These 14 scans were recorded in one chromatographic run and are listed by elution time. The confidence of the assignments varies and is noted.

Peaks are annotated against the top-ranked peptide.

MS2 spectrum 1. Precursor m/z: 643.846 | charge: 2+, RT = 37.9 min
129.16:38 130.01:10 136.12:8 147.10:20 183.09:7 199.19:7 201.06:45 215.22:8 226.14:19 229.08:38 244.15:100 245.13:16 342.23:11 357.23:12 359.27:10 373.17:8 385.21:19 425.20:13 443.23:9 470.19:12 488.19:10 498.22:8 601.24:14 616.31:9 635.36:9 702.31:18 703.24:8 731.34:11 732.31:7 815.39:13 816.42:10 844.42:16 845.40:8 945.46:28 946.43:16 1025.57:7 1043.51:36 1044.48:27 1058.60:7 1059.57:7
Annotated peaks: 147.10 is y1 +K; 244.15 is y2 +P; 359.27 is y3 +D; 616.31 is y5 +EK; 731.34 is y6 +D; 844.42 is y7 +L; 945.46 is y8 +T; 1058.60 is y9 +L; 229.08 is b2 +DL; 342.23 is b3 +L; 443.23 is b4 +T; 1043.51 is b9; 129.16 is y1-H2O; 226.14 is y2-H2O; 470.19 is y4-NH3; 357.23 is y6-H2O++; 425.20 is b4-H2O; 1025.57 is b9-H2O; 201.06 is a2; 732.31 is y6 isotope; 845.40 is y7 isotope; 946.43 is y8 isotope; 1044.48 is b9 isotope
Possible sequences: {"DLLTLDEKDPK": 0.99}

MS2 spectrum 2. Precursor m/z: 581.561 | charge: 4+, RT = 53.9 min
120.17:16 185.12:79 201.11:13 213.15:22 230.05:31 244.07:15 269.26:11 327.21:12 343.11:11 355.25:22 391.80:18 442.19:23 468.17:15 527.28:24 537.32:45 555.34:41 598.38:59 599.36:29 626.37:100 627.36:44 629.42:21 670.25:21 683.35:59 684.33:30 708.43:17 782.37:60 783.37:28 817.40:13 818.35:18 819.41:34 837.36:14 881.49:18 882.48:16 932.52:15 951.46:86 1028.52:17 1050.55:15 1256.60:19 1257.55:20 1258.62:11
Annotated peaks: 527.28 is y4; 683.35 is y6 +GV; 782.37 is y7 +V; 391.80 is y7++; 1028.52 is y9 +FV; 1256.60 is y11 +PM; 355.25 is b3 +RVV; 468.17 is b4 +I; 555.34 is b5 +S; 537.32 is b5-H2O; 1050.55 is b11-NH3; 327.21 is a3; 598.38 is a6; 626.37 is b6 or y5; 881.49 is y8 or b9; 120.17 is immonium F; 684.33 is y6 isotope; 783.37 is y7 isotope
Possible sequences: {"RVVISAPSADAPMFVVGVNHEK": 0.90}

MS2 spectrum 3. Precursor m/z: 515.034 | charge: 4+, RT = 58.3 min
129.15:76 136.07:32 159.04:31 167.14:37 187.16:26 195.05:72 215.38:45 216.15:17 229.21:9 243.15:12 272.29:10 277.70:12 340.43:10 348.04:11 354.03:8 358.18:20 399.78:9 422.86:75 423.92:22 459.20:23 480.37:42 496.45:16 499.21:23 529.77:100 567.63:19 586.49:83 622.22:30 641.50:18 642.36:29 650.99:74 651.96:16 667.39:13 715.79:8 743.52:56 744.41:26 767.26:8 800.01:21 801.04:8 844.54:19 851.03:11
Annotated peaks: 844.54 is y7; 422.86 is y7++; 480.37 is y8++ +D; 529.77 is y9++ +V; 354.03 is y9+++; 586.49 is y10++ +I; 743.52 is y13++ +GKE; 800.01 is y14++ +I; 567.63 is y15+++ +T; 667.39 is y17+++ +HY; 195.05 is b2 +GH; 358.18 is b3 +Y; 459.20 is b4 +T; 167.14 is a2; 650.99 is y11++ or b12++; 136.07 is immonium Y
Possible sequences: {"GHYTIGKEIVDSVLDRVR": 0.99}

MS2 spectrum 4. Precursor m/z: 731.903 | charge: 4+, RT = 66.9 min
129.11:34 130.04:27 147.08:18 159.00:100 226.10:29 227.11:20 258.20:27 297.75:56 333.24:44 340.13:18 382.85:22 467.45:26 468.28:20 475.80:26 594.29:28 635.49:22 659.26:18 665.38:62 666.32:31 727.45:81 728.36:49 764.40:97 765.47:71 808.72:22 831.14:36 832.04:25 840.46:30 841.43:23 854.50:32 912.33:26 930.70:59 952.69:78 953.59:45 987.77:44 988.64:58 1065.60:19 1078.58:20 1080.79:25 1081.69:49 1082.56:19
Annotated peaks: 147.08 is y1 +K; 840.46 is y7; 1065.60 is y9 +PK; 831.14 is y15++; 952.69 is y17++ +GW; 635.49 is y17+++; 987.77 is y18++ +A; 659.26 is y18+++; 1080.79 is y19++ +W; 594.29 is b5; 297.75 is b5++; 665.38 is b6 +A; 333.24 is b6++; 764.40 is b7 +V; 382.85 is b7++; 475.80 is b8++ +W; 1078.58 is b10 +AG; 930.70 is b17++; 129.11 is a1; 808.72 is b22+++ or b15++; 159.00 is immonium W; 666.32 is b6 isotope
Possible sequences: {"RIPVQAVWAGWGHASENPKLPELLQK": 0.99}

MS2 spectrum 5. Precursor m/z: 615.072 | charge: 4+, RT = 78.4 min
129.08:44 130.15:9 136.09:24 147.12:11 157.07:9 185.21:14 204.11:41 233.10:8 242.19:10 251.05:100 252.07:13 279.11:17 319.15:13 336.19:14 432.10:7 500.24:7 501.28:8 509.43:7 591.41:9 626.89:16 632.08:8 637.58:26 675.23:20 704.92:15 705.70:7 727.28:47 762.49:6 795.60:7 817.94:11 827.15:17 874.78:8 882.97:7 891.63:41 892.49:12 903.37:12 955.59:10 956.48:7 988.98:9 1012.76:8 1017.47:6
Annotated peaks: 147.12 is y1 +K; 204.11 is y2 +G; 319.15 is y3 +D; 591.41 is y10++; 626.89 is y11++ +A; 704.92 is y13++ +GV; 762.49 is y14++ +D; 891.63 is y16++ +EE; 955.59 is y17++ +K; 637.58 is y17+++; 727.28 is y20+++ +GVL; 279.11 is b2 +DY; 336.19 is b3 +G; 129.08 is y1-H2O; 251.05 is a2; 817.94 is b15-H2O++ or y15-H2O++; 827.15 is y15++ or b15++; 136.09 is immonium Y
Possible sequences: {"DYGVLKEEDGVAYRGLFIIDGK": 0.99}

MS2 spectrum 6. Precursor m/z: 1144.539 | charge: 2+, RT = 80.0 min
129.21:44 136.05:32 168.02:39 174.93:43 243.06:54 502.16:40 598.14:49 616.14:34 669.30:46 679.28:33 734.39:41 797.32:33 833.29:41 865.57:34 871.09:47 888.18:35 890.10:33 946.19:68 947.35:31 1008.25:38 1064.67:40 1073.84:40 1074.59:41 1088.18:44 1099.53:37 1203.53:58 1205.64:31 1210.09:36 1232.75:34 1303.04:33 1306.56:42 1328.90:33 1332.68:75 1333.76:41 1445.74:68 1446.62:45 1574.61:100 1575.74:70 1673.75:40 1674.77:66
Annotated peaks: 174.93 is y1 +R; 833.29 is y7; 946.19 is y8 +L; 1074.59 is y9 +Q; 1203.53 is y10 +E; 1332.68 is y11 +E; 1445.74 is y12 +L; 1574.61 is y13 +E; 1673.75 is y14 +V; 502.16 is b4; 243.06 is b2-NH3; 598.14 is b5-NH3; 947.35 is y8 isotope; 1333.76 is y11 isotope; 1446.62 is y12 isotope; 1575.74 is y13 isotope
Possible sequences: {"MQQNIVELEEQLEEEEAAR": 0.99}

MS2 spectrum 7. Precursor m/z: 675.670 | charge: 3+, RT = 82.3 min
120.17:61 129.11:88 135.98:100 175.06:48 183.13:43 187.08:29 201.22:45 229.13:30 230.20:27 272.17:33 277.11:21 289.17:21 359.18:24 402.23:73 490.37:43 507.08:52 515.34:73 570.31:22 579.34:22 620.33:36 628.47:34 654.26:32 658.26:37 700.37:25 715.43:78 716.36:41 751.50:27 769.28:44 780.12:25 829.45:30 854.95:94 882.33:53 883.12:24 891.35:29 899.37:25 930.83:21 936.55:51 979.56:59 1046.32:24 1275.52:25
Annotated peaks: 769.28 is y6; 882.33 is y7 +I; 979.56 is y8 +P; 490.37 is y8++; 654.26 is b5; 899.37 is b7 +MN; 1046.32 is b8 +F; 628.47 is b10++ +PI; 129.11 is y1-H2O; 930.83 is b15-H2O++; 507.08 is y4 or b4; 120.17 is immonium F; 135.98 is immonium Y
Possible sequences: {"KYSQFMNFPIYVWSSK": 0.90}

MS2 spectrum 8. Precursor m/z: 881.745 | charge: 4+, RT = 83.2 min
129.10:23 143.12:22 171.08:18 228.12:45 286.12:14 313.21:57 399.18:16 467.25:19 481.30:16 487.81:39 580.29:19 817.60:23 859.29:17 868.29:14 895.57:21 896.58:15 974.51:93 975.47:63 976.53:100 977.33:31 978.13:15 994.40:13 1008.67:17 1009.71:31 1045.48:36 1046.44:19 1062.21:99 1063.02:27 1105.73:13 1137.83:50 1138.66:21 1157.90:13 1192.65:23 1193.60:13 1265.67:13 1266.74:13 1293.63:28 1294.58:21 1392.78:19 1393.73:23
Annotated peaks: 974.51 is y9; 487.81 is y9++; 1045.48 is y10 +A; 1192.65 is y11 +F; 1293.63 is y12 +T; 1392.78 is y13 +V; 976.53 is y28+++; 1062.21 is y31+++ +GTV; 1137.83 is y34+++ +GGI; 171.08 is b2 +IG; 228.12 is b3 +G; 1393.73 is b15; 129.10 is y1-H2O; 481.30 is b6-H2O; 580.29 is b7-H2O; 1157.90 is b24-H2O++; 143.12 is a2; 313.21 is a4; 1009.71 is y29+++ or b21++; 975.47 is y9 isotope; 1046.44 is y10 isotope; 1193.60 is y11 isotope; 1294.58 is y12 isotope
Possible sequences: {"IGGIGTVPVGRVETGVLKPGMIVTFAPSNVTTEVK": 0.90}

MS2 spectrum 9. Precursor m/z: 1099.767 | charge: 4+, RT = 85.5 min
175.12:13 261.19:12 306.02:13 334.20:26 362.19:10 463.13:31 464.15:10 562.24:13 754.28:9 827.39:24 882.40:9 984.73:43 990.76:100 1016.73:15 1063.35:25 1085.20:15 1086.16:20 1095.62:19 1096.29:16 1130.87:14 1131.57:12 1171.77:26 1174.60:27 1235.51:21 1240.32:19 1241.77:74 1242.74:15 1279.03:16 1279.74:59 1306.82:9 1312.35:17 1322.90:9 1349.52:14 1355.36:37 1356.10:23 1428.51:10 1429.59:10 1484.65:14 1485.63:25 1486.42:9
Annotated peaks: 261.19 is y3 +GGK; 362.19 is y4 +T; 1484.65 is y13; 984.73 is y17++; 1171.77 is y21++; 1240.32 is y22++ +H; 827.39 is y22+++; 1355.36 is y37+++; 334.20 is b2 +FW; 463.13 is b3 +E; 1428.51 is b12; 306.02 is a2; 562.24 is y6 or b4; 1085.20 is y30+++ or y19++; 1279.03 is b33+++ or y35+++; 1095.62 is p-H2O++++; 464.15 is b3 isotope; 1429.59 is b12 isotope
Possible sequences: {"FWEVISDEHGIDPTGAYHGDSDLQLERINVYYNEATGGK": 0.90}

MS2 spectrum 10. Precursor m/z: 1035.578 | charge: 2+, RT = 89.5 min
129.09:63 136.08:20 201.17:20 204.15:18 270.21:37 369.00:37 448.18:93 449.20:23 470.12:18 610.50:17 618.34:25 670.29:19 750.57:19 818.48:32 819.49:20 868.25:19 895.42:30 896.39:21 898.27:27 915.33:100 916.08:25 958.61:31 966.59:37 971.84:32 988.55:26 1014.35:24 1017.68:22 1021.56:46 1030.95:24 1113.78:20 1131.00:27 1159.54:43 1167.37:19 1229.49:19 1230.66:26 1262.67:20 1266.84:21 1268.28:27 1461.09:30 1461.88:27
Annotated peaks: 204.15 is y2 +GK; 448.18 is y4 +PF; 618.34 is y6 +GL; 818.48 is y8 +SL; 1159.54 is y11 +EVI; 1230.66 is y12 +A; 915.33 is y18++; 971.84 is y19++ +L; 610.50 is b6; 670.29 is b13++; 129.09 is y1-H2O; 449.20 is y4 isotope; 819.49 is y8 isotope
Possible sequences: {"KLPGDVTEAEVISLGLPFGK": 0.99}

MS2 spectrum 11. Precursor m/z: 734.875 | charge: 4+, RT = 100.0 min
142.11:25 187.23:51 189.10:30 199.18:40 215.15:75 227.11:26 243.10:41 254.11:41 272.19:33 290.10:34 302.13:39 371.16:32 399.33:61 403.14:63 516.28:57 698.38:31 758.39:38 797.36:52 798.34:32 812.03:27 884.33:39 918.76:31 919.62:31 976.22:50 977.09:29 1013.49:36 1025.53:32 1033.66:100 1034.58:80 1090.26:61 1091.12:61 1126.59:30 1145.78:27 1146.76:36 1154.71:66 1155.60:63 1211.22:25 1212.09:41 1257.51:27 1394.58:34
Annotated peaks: 371.16 is y3 +HSK; 797.36 is y7; 399.33 is y7++; 884.33 is y8 +S; 1013.49 is y9 +E; 1126.59 is y10 +L; 1257.51 is y11 +M; 1394.58 is y12 +H; 918.76 is y16++; 976.22 is y17++ +N; 1033.66 is y18++ +D; 1090.26 is y19++ +I; 1154.71 is y20++ +E; 1211.22 is y21++ +L; 215.15 is b2 +IT; 272.19 is b3 +G; 403.14 is b4 +M; 516.28 is b5 +L; 758.39 is b7 +LE; 1145.78 is y20-H2O++; 254.11 is b3-H2O; 187.23 is a2; 798.34 is y7 isotope
Possible sequences: {"ITGMLLEIDNSELLHMLESPESLHSK": 0.99}

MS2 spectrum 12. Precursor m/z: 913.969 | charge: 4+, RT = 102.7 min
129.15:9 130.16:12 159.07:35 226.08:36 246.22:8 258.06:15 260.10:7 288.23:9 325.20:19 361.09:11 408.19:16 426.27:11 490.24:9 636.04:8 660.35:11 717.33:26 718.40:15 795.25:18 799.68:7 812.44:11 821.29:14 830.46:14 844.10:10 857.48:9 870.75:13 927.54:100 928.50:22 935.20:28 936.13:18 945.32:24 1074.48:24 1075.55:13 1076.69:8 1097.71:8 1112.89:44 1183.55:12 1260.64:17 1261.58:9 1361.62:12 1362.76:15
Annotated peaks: 246.22 is y2 +VK; 361.09 is y3 +D; 490.24 is y4 +E; 660.35 is y6 +GL; 717.33 is y7 +G; 830.46 is y8 +I; 945.32 is y9 +D; 1074.48 is y10 +E; 1260.64 is y11 +W; 1361.62 is y12 +T; 258.06 is b2 +WA; 870.75 is b16++; 935.20 is b17++ +E; 129.15 is y1-H2O; 812.44 is y8-H2O; 159.07 is immonium W; 718.40 is y7 isotope; 1075.55 is y10 isotope; 1261.58 is y11 isotope
Possible sequences: {"WALSQSNPSALRETVVEVPQVTWEDIGGLEDVK": 0.90}

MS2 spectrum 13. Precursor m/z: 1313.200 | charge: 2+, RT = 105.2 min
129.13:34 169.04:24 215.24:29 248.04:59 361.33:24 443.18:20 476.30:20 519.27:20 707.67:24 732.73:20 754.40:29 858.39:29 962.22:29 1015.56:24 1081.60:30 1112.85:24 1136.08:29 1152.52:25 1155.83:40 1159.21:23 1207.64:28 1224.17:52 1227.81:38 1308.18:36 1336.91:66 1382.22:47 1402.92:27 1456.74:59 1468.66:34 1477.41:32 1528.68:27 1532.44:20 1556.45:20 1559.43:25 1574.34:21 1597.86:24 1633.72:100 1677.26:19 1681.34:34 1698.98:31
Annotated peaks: 248.04 is y2 +TK; 361.33 is y3 +L; 476.30 is y4 +D; 858.39 is y8; 1402.92 is y14; 1081.60 is b9; 1152.52 is b10 +A; 1336.91 is b12 +AL; 129.13 is y1-H2O; 1456.74 is y15-NH3
Possible sequences: {"MRYVAAYLLAALGGTESPTIADLTK": 0.90}

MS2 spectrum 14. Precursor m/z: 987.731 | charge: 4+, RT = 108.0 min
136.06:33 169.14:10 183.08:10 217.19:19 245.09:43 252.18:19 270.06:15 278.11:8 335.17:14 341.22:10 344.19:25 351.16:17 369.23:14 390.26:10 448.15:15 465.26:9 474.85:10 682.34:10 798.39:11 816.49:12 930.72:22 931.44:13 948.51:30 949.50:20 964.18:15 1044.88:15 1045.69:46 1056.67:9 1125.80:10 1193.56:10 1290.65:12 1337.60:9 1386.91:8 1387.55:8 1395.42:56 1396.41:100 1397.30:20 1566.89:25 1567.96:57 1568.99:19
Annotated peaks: 390.26 is y3 +GWK; 948.51 is y7; 474.85 is y7++; 1193.56 is y9 +NM; 1056.67 is y18++; 1395.42 is y24++; 930.72 is y24+++; 1566.89 is y27++ +PFV; 1044.88 is y27+++; 448.15 is b4; 816.49 is b8; 931.44 is y7-NH3; 1337.60 is y23-H2O++; 798.39 is b8-H2O; 136.06 is immonium Y; 949.50 is y7 isotope
Possible sequences: {"IGYNPATVPFVPISGWHGDNMLEASTNMPWFKGWK": 0.60}

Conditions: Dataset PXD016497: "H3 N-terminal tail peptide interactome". The origin of the sample is Xenopus laevis. Conditions of this sample: material: egg extract; extract: biotinylated H3.3 N-terminal tail peptide pull-down, streptavidin beads. The peptides come from proteins digested with trypsin. Acquired on Orbitrap Fusion with HCD. Fragment masses are of low resolution, good to about 0.5 m/z.